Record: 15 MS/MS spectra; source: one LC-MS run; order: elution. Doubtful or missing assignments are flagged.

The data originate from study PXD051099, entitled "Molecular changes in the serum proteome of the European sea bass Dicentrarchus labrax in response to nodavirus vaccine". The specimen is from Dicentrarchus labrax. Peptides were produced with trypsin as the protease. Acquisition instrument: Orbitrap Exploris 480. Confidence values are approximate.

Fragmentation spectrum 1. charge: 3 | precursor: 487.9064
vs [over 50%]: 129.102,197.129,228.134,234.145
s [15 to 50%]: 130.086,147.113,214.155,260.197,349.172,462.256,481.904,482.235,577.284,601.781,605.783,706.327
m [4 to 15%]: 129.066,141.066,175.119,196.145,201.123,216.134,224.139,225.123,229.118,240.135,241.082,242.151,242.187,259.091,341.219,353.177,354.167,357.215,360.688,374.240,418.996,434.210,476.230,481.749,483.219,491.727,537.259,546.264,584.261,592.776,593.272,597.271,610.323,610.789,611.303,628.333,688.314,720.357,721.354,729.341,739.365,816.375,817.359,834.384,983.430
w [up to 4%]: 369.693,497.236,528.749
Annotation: {"y1 +K": 147.113, "y2 +S": 234.145, "y3 +N[+0.9840]": 349.172, "y4 +L": 462.256, "y5 +D": 577.284, "y6 +E": 706.327, "y7 +Q": 834.384, "y8 2+ +K": 481.749, "y9 2+ +E": 546.264, "y10 2+ +E": 610.789, "b2 +QL": 242.151, "b5 +EEK": 628.333, "y1-H2O": 129.102, "y1-NH3": 130.086, "y2-H2O": 216.134, "y6-H2O": 688.314, "y7-H2O": 816.375, "y7-NH3": 817.359, "y9-H2O 2+": 537.259, "y10-H2O 2+": 601.781, "b2-H2O": 224.139, "b2-NH3": 225.123, "b3-NH3": 354.167, "b5-H2O": 610.323, "b5-NH3": 611.303, "b6-NH3": 739.365, "b6-H2O 2+": 369.693, "b7-H2O 2+": 434.210, "b8-NH3": 983.430, "b8-H2O 2+": 491.727, "b10-H2O 2+": 605.783, "a2": 214.155, "parent-H2O 3+": 481.904, "parent-NH3 3+": 482.235, "DL-CO internal": 201.123, "DL internal": 229.118, "EE-H2O internal": 241.082, "EE internal": 259.091}
Candidate peptides: {"QLEEKQEDLN[+0.9840]SK": 0.99}
Monoisotopic mass: 1460.6995 Da | Measured neutral mass: 1460.697 Da | Order taken from the database: Q1-L2

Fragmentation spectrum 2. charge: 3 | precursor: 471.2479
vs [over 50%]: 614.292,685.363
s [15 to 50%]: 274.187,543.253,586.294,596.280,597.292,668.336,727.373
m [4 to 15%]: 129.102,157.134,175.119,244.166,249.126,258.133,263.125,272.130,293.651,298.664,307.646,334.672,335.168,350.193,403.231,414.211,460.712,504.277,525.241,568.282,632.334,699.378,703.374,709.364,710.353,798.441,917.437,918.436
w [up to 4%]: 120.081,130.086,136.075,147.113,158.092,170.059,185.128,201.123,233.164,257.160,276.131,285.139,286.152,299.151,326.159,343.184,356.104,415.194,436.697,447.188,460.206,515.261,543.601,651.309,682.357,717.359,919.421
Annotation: no assignments
Candidate peptides: not identified
Measured neutral mass: 1410.722 Da

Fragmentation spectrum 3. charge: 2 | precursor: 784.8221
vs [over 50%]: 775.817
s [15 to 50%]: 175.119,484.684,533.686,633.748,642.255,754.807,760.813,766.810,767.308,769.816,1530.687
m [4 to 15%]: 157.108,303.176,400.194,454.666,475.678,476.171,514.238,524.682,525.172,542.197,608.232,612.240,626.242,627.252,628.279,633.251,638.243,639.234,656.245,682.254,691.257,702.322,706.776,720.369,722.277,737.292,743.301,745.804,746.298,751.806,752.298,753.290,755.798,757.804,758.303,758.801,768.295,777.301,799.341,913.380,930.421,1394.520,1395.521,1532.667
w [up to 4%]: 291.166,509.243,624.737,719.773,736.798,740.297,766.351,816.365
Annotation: no assignments
Candidate peptides: unidentified
Measured neutral mass: 1567.630 Da

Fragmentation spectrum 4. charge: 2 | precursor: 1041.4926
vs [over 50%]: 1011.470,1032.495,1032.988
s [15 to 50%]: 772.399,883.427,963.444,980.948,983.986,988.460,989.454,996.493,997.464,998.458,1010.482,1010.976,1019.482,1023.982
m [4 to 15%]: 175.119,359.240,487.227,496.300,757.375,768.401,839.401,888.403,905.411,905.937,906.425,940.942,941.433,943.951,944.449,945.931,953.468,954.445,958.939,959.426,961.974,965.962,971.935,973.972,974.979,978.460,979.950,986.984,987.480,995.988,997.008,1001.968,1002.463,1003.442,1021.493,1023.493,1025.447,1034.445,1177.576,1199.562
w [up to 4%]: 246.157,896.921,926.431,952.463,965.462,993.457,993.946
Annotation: {"y1 +R": 175.119, "y2 +A": 246.157, "y3 +L": 359.240, "y4 +H": 496.300, "y6 +TC[+57.0215]": 757.375, "y9 +KYE[+21.9819]": 1199.562, "y16 2+": 983.986, "b4": 487.227, "b7 +API": 768.401, "b8 +D": 883.427, "b16 2+": 954.445, "y16-H2O 2+": 974.979, "b16-NH3 2+": 945.931, "parent-H2O 2+": 1032.495, "parent-NH3 2+": 1032.988}
Candidate peptides: {"DNTRAPIDKYETC[+57.0215]HLAR, carrying a sodium ion in place of a proton (+21.982 Da) at an undetermined site": 0.90}
Measured neutral mass: 2080.971 Da

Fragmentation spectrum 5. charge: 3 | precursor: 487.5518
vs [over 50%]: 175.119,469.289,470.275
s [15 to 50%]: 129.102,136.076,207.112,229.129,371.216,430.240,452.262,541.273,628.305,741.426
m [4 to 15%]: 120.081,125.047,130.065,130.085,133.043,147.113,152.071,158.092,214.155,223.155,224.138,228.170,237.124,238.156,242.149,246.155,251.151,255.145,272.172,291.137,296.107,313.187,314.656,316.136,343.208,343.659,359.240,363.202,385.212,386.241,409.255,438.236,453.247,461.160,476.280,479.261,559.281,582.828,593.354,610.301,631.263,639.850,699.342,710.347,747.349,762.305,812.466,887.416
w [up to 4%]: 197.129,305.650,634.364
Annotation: {"y1 +R": 175.119, "y2 +P": 272.172, "y3 +A": 343.208, "y4 +S": 430.240, "y5 +E": 559.281, "y6 +S[-18.0106]": 628.305, "y6 2+": 314.656, "y7 +A": 699.342, "b3 +C[+57.0215]YH": 461.160, "b5 +IG": 631.263, "b5 2+": 316.136, "b6 +M": 762.305, "y1-NH3": 158.092, "y2-NH3": 255.145, "y4-NH3 2+": 207.112, "y5-H2O": 541.273, "y6-H2O 2+": 305.650, "a1": 133.043, "a2": 296.107, "Y immonium": 136.076}
Candidate peptides: {"C[+57.0215]YHIGMAS[-18.0106]ESAPR": 0.70, "C[+57.0215]YHIGMASE[-18.0106]SAPR": 0.15}
Measured neutral mass: 1459.634 Da

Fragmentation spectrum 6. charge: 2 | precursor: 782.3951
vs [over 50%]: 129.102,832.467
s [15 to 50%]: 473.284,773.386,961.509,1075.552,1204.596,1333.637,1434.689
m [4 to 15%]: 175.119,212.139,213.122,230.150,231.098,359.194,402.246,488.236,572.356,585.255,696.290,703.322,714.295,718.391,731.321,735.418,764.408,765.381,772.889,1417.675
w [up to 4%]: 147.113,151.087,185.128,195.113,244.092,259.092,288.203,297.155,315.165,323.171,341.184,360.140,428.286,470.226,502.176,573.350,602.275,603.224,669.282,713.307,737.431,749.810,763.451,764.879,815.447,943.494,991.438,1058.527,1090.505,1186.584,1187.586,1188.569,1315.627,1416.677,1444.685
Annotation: {"y1 +R": 175.119, "y2 +L": 288.203, "y3 +N": 402.246, "y4 +A": 473.284, "y5 +V": 572.356, "y6 +Y": 735.418, "y7 +P": 832.467, "y8 +E": 961.509, "y9 +N": 1075.552, "y10 +E": 1204.596, "y11 +E": 1333.637, "y12 +T": 1434.689, "b2 +KT": 230.150, "b3 +E": 359.194, "b4 +E": 488.236, "b5 +N": 602.275, "b6 +E": 731.321, "b8 +PY": 991.438, "b9 +V": 1090.505, "y6-NH3": 718.391, "y7-NH3": 815.447, "y8-H2O": 943.494, "y9-NH3": 1058.527, "y10-H2O": 1186.584, "y11-H2O": 1315.627, "y12-H2O": 1416.677, "b2-H2O": 212.139, "b2-NH3": 213.122, "b3-H2O": 341.184, "b4-H2O": 470.226, "b5-NH3": 585.255, "b6-H2O": 713.307, "b6-NH3": 714.295, "a6": 703.322, "parent-H2O 2+": 772.889, "parent-NH3 2+": 773.386, "TE internal": 231.098, "EN internal": 244.092, "EE internal": 259.092, "TEE internal": 360.140, "EENE internal": 502.176, "y10-H2O M+1": 1187.586, "y12-H2O M+1": 1417.675}
Candidate peptides: {"KTEENEPYVANLR selected as M+1": 0.99}
Monoisotopic mass: 1561.7736 Da | Measured neutral mass: 1562.776 Da (M+1 peak) | Order taken from the database: none

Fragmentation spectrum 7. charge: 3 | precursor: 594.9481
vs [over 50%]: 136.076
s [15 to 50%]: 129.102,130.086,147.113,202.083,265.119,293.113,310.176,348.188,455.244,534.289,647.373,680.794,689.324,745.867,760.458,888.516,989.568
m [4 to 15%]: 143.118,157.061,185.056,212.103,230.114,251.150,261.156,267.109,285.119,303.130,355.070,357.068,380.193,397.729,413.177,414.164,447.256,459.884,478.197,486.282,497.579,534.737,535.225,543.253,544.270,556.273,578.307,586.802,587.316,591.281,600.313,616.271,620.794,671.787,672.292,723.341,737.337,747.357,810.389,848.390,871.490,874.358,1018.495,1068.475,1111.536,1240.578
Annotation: {"y1 +K": 147.113, "y2 +Y": 310.176, "y6 2+": 397.729, "y7 2+ +D": 455.244, "y9 +SD": 1111.536, "y9 2+": 556.273, "y10 +E": 1240.578, "y10 2+": 620.794, "y11 2+ +H": 689.324, "y11 3+": 459.884, "y12 2+ +L": 745.867, "y12 3+": 497.579, "y13 2+ +E": 810.389, "b2 +YE": 293.113, "b4 +LH": 543.253, "b5 +E": 672.292, "b7 +SD": 874.358, "b11 2+": 680.794, "b12 2+ +I": 737.337, "y1-H2O": 129.102, "y1-NH3": 130.086, "y4-NH3": 534.289, "b11-H2O 2+": 671.787, "a2": 265.119, "LH internal": 251.150, "HE internal": 267.109, "ELH internal": 380.193, "Y immonium": 136.076}
Candidate peptides: {"YELHESDDRSQIYK": 0.99}
Monoisotopic mass: 1781.8220 Da | Measured neutral mass: 1781.822 Da | Specificity: one end was not made by the enzyme | Order taken from the database: S6-D7, R9-Q11

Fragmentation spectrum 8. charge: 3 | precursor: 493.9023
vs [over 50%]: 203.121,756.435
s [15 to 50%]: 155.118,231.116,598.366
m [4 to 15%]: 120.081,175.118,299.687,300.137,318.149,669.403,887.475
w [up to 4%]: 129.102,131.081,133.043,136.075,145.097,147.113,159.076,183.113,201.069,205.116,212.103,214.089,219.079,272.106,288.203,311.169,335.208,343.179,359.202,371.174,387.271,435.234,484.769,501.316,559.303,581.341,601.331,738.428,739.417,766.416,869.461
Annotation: {"y1 +R": 175.118, "y3 +PS": 359.202, "y5 +LE": 601.331, "y10 2+": 559.303, "C(cam) immonium": 133.043}
Candidate peptides: {"DSC[+57.0215]MGSLKLEPSR": 0.45}
Measured neutral mass: 1478.685 Da

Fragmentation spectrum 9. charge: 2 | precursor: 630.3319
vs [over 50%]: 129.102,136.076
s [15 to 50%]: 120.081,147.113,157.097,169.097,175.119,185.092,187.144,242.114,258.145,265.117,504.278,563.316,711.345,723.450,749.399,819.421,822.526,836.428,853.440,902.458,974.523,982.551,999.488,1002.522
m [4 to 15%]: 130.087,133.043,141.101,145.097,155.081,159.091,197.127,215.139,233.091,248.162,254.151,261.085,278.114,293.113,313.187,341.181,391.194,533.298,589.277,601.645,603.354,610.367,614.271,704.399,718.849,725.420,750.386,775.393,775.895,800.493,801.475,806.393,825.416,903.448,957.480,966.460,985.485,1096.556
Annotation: {"y3 +PAA": 258.145, "y6 +RPV": 610.367, "y7 +I": 723.450, "y8 +V": 822.526, "y9 +C[+57.0215]": 982.551, "b2 +YN": 278.114, "b6": 806.393, "b7 +P": 903.448, "b8 +V": 1002.522, "b2-NH3": 261.085, "b8-NH3": 985.485, "a8": 974.523, "C(cam) immonium": 133.043, "Y immonium": 136.076}
Candidate peptides: {"YNC[+57.0215]VIRPVPAA": 0.99}
Monoisotopic mass: 1258.6492 Da | Measured neutral mass: 1258.649 Da | Specificity: one end was not made by the enzyme | Order taken from the database: Y1-N2, P9-A11

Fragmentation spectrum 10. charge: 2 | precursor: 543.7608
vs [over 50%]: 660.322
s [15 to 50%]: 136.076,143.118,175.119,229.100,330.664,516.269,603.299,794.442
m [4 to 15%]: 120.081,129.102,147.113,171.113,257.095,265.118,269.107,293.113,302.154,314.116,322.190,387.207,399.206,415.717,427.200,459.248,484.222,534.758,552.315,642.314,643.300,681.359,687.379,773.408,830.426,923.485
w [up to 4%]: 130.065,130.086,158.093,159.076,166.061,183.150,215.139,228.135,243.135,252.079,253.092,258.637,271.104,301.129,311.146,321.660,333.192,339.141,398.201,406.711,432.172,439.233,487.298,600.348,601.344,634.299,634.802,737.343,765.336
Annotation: {"y1 +R": 175.119, "y2 +F": 322.190, "y3 +H": 459.248, "y4 +G": 516.269, "y5 +S": 603.299, "y5 2+": 302.154, "y6 +G": 660.322, "y6 2+": 330.664, "y7 +L": 773.408, "y7 2+": 387.207, "y8 +G": 830.426, "y8 2+": 415.717, "b2 +C[+39.9949]L": 257.095, "b3 +G": 314.116, "b4 +L": 427.200, "b5 +G": 484.222, "b8 +SGH": 765.336, "y1-NH3": 158.093, "y6-H2O": 642.314, "y6-NH3": 643.300, "y6-H2O 2+": 321.660, "y8-H2O 2+": 406.711, "a2": 229.100, "a4": 399.206, "a8": 737.343, "parent-H2O 2+": 534.758, "LG-CO internal": 143.118, "LG internal": 171.113, "GLG internal": 228.135, "GSGH internal": 339.141, "F immonium": 120.081}
Candidate peptides: {"C[+39.9949]LGLGSGHFR": 0.75}
Measured neutral mass: 1085.507 Da

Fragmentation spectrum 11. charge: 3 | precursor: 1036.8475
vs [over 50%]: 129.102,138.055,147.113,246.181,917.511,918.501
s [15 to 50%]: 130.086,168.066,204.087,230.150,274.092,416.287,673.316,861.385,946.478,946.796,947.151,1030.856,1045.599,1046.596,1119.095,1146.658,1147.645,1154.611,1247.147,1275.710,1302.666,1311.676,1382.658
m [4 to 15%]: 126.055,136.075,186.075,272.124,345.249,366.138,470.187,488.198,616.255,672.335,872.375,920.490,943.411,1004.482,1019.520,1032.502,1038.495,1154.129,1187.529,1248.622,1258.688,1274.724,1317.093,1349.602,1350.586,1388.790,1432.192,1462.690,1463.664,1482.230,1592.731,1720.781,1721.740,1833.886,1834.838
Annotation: {"y1 +K": 147.113, "y2 +V": 246.181, "y3 +V": 345.249, "y4 +A": 416.287, "y8": 918.501, "y9 +K": 1046.596, "y10 +T": 1147.645, "y11 +Q": 1275.710, "y12 +L": 1388.790, "y17 2+": 1019.520, "y19 2+ +AK": 1119.095, "y20 2+ +A": 1154.611, "y22 2+ +GQ": 1247.147, "y25 3+ +SEQ": 946.478, "b3 +VGD": 272.124, "b5 +SE": 488.198, "b6 +Q": 616.255, "b9 +GQA": 872.375, "b10 +A": 943.411, "b13 +KDY": 1349.602, "b14 +I": 1462.690, "b16 +EE": 1720.781, "b17 +L": 1833.886, "b25 2+": 1382.658, "b26 2+ +V": 1432.192, "y1-NH3": 130.086, "y11-NH3": 1258.688, "y23-NH3 2+": 1302.666, "b5-H2O": 470.187, "a2": 129.102, "parent-H2O 3+": 1030.856, "TK internal": 230.150, "Y immonium": 136.075}
Candidate peptides: {"VGDSEQGQAAKDYIEELQTKPEFQ[+0.9840]AVVK": 0.55, "VGDSEQGQAAKDYIEELQ[+0.9840]TKPEFQAVVK": 0.30}
Measured neutral mass: 3107.521 Da

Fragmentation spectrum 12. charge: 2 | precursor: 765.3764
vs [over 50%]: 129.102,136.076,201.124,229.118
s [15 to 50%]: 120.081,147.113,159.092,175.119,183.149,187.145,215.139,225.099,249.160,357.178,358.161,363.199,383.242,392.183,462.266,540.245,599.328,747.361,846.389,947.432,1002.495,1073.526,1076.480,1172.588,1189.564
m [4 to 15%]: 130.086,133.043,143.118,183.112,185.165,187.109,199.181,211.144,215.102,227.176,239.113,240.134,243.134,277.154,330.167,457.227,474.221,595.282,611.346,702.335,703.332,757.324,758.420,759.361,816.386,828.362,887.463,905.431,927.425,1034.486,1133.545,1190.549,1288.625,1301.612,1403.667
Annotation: {"y1 +K": 147.113, "y3 +HV": 383.242, "y5 +LD": 611.346, "y6 +F": 758.420, "y7 +E": 887.463, "y8 +D": 1002.495, "y9 +A": 1073.526, "y10 +V": 1172.588, "b2 +DL": 229.118, "b3 +Q[+0.9840]": 358.161, "b4 +V": 457.227, "y1-H2O": 129.102, "y1-NH3": 130.086, "a2": 201.124, "a3": 330.167, "F immonium": 120.081}
Candidate peptides: {"DLQ[+0.9840]VADEFLDHVK": 0.99}
Monoisotopic mass: 1528.7409 Da | Measured neutral mass: 1528.738 Da | Order taken from the database: D1-L2, L9-D10, H11-V12

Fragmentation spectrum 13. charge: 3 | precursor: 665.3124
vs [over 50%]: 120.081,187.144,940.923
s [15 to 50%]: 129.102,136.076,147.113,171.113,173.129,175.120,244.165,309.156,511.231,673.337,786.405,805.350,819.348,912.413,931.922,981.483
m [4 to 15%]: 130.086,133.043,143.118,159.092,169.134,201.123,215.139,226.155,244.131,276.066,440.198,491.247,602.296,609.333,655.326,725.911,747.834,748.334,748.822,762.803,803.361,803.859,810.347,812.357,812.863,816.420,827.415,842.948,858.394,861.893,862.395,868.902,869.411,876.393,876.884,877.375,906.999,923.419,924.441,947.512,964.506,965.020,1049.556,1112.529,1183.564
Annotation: {"y1 +K": 147.113, "y2 +P": 244.165, "y13 2+": 747.834, "y14 2+ +E": 812.357, "y15 2+ +L": 868.902, "y16 2+ +S": 912.413, "y17 2+ +G": 940.923, "b2 +IG": 171.113, "y1-H2O": 129.102, "y1-NH3": 130.086, "y2-H2O": 226.155, "y17-H2O 2+": 931.922, "a2": 143.118, "F immonium": 120.081, "Y immonium": 136.076, "y13 2+ M+1": 748.334, "y14 2+ M+1": 812.863, "y15 2+ M+1": 869.411}
Candidate peptides: {"IGSLEGNMIFEGTSYLPK, carrying a calcium ion in place of two protons (+37.947 Da) at an undetermined site": 0.40}
Measured neutral mass: 1992.915 Da

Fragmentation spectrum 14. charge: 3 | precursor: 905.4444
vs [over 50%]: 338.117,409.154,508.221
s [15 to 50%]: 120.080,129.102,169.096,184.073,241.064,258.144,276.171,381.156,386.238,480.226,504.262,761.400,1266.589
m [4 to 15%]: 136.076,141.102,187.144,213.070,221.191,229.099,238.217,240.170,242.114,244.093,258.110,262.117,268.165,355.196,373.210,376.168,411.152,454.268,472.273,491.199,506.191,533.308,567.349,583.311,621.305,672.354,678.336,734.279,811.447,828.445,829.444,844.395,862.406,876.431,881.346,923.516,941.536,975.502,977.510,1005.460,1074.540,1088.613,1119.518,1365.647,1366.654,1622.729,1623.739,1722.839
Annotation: {"y3 +PAA": 258.144, "y4 +K": 386.238, "y5 +F": 533.308, "y7 +PM": 761.400, "y8 +D": 876.431, "y9 +E": 1005.460, "y10 +N": 1119.518, "y11 +F": 1266.589, "y12 +V": 1365.647, "y14 +EQ": 1622.729, "b2 +C[+39.9949]P": 241.064, "b3 +P": 338.117, "b4 +A": 409.154, "b5 +V": 508.221, "b6 +I": 621.305, "b7 +G": 678.336, "b9-H2O": 862.406, "b10-H2O": 975.502, "a2": 213.070, "a4": 381.156, "a5": 480.226, "PA-CO internal": 141.102, "PA internal": 169.096, "PM internal": 229.099, "NE internal": 244.093, "EQ internal": 258.110, "FN internal": 262.117, "PAV internal": 268.165, "FK internal": 276.171, "IGTT internal": 373.210, "PMF internal": 376.168, "PMFK internal": 504.262, "FNED internal": 506.191, "PMFKPA internal": 672.354, "F immonium": 120.080, "y12 M+1": 1366.654, "y14 M+1": 1623.739}
Candidate peptides: {"C[+39.9949]PPAVIGTTLVEQVFNEDPMFKPAA": 0.75}
Measured neutral mass: 2713.311 Da

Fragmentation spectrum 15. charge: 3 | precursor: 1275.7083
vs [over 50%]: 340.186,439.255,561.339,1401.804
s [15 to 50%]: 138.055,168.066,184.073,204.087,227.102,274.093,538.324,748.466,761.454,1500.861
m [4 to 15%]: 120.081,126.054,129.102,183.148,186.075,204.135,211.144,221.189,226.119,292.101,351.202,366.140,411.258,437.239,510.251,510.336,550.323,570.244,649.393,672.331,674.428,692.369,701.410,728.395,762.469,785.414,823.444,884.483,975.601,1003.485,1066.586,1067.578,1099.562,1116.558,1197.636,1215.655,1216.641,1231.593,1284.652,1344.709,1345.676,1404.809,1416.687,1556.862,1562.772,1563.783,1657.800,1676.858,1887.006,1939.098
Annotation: {"y2 +GK": 204.135, "y3 +F": 351.202, "y5 +PL": 561.339, "y6 +I": 674.428, "y7 +S": 761.454, "y9 +TL": 975.601, "y13": 1401.804, "y13 2+": 701.410, "y14 +V": 1500.861, "y18": 1939.098, "b9": 1003.485, "b10 +I": 1116.558, "b11 +V": 1215.655, "b14 +SME": 1562.772, "y1-H2O": 129.102, "b10-NH3": 1099.562, "b11-H2O": 1197.636, "b12-H2O": 1284.652, "b13-NH3": 1416.687, "b15-H2O": 1657.800, "EIP internal": 340.186, "LSIP internal": 411.258, "PIPE internal": 437.239, "PELV internal": 439.255, "PELVV internal": 538.324, "PIPEL internal": 550.323, "PIPELV internal": 649.393, "F immonium": 120.081, "b14 M+1": 1563.783}
Candidate peptides: {"MSLPQFGLEIVSMEIPIPELVVPESLTLSIPLFGK selected as M+1": 0.90}
Monoisotopic mass: 3823.0807 Da | Measured neutral mass: 3824.103 Da (M+1 peak) | Order taken from the database: M1-E9, S12-E14, I15-I17, P18-V21, P23-L26, T27-L28, P31-L32, G34-K35